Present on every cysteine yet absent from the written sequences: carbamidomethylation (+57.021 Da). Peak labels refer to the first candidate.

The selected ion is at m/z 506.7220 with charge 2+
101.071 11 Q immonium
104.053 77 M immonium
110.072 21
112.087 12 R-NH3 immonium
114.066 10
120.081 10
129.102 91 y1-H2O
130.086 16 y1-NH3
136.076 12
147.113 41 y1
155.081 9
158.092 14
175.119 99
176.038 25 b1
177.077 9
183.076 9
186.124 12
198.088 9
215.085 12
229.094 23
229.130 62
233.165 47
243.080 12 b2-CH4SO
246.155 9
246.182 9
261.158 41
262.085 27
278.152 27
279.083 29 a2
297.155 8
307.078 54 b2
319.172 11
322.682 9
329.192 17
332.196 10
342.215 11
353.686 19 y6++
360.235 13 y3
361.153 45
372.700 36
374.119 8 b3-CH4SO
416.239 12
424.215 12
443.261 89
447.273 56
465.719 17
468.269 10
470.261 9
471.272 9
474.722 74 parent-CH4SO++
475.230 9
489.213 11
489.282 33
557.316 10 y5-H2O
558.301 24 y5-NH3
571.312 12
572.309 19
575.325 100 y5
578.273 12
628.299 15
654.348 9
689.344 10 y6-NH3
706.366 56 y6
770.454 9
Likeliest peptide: (fo)-M(ox)MMQSGRK (confidence 65%); (fo)-MM(ox)MQSGRK (confidence 20%)
These differ only in where the modification sits.

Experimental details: Sample origin: Mus musculus. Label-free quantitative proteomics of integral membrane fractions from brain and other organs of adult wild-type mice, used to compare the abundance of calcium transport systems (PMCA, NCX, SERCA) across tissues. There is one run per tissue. Sample conditions: genotype: wild type; material: skeletal muscle; extract: integral membrane fraction (carbonate-extracted); time: adult. The proteins had been digested by trypsin.